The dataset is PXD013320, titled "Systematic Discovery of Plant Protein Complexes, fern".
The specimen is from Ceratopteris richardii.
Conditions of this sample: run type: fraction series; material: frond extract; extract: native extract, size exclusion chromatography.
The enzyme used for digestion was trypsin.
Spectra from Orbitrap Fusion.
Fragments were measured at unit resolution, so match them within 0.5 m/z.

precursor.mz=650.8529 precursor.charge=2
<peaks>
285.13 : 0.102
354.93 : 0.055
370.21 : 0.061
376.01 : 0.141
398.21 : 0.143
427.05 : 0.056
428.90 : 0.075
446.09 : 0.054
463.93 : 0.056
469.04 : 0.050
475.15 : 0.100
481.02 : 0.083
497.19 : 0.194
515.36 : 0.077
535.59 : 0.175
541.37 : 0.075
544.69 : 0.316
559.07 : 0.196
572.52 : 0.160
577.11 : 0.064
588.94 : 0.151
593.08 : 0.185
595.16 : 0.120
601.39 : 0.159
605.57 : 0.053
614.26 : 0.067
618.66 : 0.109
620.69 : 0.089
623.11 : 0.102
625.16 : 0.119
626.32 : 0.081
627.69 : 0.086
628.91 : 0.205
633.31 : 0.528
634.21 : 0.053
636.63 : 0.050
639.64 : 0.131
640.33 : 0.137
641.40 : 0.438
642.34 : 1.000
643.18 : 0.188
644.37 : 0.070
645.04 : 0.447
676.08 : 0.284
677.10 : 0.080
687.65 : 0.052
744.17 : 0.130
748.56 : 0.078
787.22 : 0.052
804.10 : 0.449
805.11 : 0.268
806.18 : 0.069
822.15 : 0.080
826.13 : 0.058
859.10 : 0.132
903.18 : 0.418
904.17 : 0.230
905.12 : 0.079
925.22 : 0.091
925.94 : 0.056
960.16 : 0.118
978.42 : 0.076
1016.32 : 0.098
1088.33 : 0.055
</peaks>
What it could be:
#1 VGQIVQSNVNSR - 0.99
Theoretical neutral mass: 1299.6895 Da | Backbone bonds with an ion: 9 of 11 | Protein match: aldehyde dehydrogenase (NAD(+)) (KP509_20G031600, A0A8T2SG27) | Residues: 250-261 | Organism: Ceratopteris richardii
Fragment matches: 376.01 is y3+; 475.15 is y4+; 588.94 is y5+; 676.08 is y6+; 804.10 is y7+; 903.18 is y8+; 1016.32 is y9+; 572.52 is y10++; 601.39 is y11++; 285.13 is b3+; 398.21 is b4+; 497.19 is b5+; 625.16 is b6+; 826.13 is b8+; 925.22 is b9+; 787.22 is y7-NH3+; 370.21 is a4+; 469.04 is a5+; 641.40 is precursor-H2O++; 677.10 is y6+ 13C; 805.11 is y7+ 13C; 904.17 is y8+ 13C